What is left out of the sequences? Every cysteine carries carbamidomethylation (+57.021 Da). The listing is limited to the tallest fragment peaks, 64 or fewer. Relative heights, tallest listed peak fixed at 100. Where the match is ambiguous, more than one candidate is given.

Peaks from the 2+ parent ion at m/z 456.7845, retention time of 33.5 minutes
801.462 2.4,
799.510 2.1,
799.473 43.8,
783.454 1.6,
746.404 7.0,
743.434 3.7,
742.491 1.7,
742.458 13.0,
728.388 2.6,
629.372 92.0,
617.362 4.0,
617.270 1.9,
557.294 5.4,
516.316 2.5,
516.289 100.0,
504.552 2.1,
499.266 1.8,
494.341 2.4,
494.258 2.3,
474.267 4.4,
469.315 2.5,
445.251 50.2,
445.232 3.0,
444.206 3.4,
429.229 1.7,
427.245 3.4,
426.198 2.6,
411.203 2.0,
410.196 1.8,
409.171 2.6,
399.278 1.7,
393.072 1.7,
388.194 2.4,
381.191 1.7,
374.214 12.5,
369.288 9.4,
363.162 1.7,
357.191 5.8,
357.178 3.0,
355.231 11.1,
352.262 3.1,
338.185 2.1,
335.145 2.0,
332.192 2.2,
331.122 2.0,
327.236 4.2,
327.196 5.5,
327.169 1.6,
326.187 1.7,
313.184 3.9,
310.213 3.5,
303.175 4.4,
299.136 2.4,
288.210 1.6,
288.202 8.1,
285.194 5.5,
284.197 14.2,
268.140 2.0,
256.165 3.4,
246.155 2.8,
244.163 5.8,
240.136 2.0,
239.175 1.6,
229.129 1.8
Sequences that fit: {"LGLLAAAGAR": 0.99}
Calculated mass: 911.5553 Da
Mass error: -0.9 ppm
Intensity explained: 70%
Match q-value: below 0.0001
Protein: Glycosyltransferase family 99 protein WbsX (CCNA_00669, A0A0H3C4C1)
Organism: Caulobacter vibrioides
Measured neutral mass: 911.554 Da
Residues whose order the peaks leave open: A9-R10
Fragment ions: 229.129 y2-NH3 | 246.155 y2 | 256.165 internal-LAA | 284.197 b3 | 303.175 y3 | 355.231 internal-GLLA | 357.191 y4-NH3 | 374.214 y4 | 445.251 y5 | 499.266 y6-NH3 | 516.289 y6 | 629.372 y7 | 742.458 y8 | 799.473 y9

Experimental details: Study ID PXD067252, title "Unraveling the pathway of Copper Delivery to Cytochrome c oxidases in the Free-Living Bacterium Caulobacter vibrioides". Source species: Caulobacter vibrioides NA1000. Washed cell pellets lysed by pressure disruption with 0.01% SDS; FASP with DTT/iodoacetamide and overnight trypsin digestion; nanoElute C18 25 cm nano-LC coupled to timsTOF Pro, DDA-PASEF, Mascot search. Sample conditions: strain: NA1000; material: whole cells. Protein digestion was performed with trypsin. Instrument = timsTOF Pro.